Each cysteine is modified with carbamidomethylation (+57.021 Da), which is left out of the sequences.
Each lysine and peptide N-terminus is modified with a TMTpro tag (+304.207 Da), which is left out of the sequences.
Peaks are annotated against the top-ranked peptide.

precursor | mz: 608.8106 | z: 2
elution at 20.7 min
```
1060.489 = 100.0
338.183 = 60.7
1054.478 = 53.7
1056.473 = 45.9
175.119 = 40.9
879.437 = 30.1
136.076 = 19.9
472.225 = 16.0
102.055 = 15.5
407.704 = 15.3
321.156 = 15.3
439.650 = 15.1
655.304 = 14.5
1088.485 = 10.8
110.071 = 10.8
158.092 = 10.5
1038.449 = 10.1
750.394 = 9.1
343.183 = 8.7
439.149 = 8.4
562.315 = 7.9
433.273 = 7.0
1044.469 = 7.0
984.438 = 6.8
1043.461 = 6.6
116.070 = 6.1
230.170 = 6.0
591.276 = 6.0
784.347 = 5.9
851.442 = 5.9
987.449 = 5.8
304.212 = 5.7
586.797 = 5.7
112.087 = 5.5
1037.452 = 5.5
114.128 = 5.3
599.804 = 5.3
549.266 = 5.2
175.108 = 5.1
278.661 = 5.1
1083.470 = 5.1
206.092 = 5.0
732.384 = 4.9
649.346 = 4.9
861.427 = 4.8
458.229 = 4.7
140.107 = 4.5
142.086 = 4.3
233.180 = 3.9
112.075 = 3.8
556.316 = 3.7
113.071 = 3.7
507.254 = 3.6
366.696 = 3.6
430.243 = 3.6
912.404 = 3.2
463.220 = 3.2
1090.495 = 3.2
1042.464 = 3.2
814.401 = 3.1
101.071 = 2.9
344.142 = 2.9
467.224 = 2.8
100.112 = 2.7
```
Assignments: y2 (338.183) | y1 (175.119) | b5 (879.437) | imm(Y) (136.076) | imm(E) (102.055) | y2-NH3 (321.156) | y5 (655.304) | y1-NH3 (158.092) | b4 (750.394) | b2 (562.315) | b1 (433.273) | y6 (784.347) | a5 (851.442) | imm(R-NH3) (112.087) | parent-H2O 2+ (599.804) | b4-H2O (732.384) | b3 (649.346) | b5-H2O (861.427) | imm(Q) (101.071) | y3 (467.224)
Best hit: QESTEYR (secure, 99%)
Modified residues: only the fixed ones
Elemental formula: C45[13C]7H82N12[15N]2O19
Mass error: +0.8 ppm
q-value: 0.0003
Source protein: Vimentin (VIM, P08670)
Residues: 314-320
Organism: Homo sapiens

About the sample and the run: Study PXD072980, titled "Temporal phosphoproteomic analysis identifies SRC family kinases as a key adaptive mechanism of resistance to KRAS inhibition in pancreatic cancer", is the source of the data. Species of origin: Homo sapiens. Sample conditions: material: pancreatic cancer cells. The protease used was trypsin. Acquired on Orbitrap Exploris 480 with HCD.